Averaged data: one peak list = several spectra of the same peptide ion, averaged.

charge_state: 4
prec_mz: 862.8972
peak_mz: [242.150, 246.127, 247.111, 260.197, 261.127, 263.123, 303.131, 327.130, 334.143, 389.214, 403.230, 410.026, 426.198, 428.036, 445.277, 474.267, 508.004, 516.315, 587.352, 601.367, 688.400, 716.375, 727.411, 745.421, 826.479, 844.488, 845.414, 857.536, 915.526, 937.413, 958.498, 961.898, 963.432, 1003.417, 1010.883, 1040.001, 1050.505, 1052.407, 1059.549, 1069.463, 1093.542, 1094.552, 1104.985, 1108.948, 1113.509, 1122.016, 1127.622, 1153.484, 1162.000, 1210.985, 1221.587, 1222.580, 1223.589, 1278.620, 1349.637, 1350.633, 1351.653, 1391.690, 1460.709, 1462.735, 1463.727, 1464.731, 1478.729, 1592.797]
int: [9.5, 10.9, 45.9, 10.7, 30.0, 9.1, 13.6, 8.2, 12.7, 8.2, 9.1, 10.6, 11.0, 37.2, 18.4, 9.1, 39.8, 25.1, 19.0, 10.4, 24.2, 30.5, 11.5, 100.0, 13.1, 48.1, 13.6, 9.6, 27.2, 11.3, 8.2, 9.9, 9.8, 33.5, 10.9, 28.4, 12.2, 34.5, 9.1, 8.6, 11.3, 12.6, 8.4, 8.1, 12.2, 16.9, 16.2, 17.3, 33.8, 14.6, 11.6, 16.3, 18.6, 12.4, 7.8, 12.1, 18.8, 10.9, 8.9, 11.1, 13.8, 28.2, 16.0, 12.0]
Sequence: DAGYT(+79.97)AVIS(+79.97)HRSGETEDATIADLAVGTAAGQIK
Estimated probability: 20%
Other possibilities: DAGYT(+79.97)AVISHRSGET(+79.97)EDATIADLAVGTAAGQIK, 15%; DAGYT(+79.97)AVISHRS(+79.97)GETEDATIADLAVGTAAGQIK, 15%; DAGY(+79.97)T(+79.97)AVISHRSGETEDATIADLAVGTAAGQIK, 10%; none of these, 40%
Localization is not certain.
Assigned peaks under the best match: 260.197 -> y2+; 445.277 -> y4+; 516.315 -> y5+; 587.352 -> y6+; 688.400 -> y7+; 745.421 -> y8+; 844.488 -> y9+; 915.526 -> y10+; 1010.883 -> b18++; 1210.985 -> b22++; 727.411 -> y8-H2O+; 826.479 -> y9-H2O+; 961.898 -> b18-H3PO4++; 1052.407 -> b19-H2O++; 1108.948 -> b20-H2O++; 1162.000 -> b22-H3PO4++

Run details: Taxon: Escherichia coli. MS/MS fragmentation: HCD.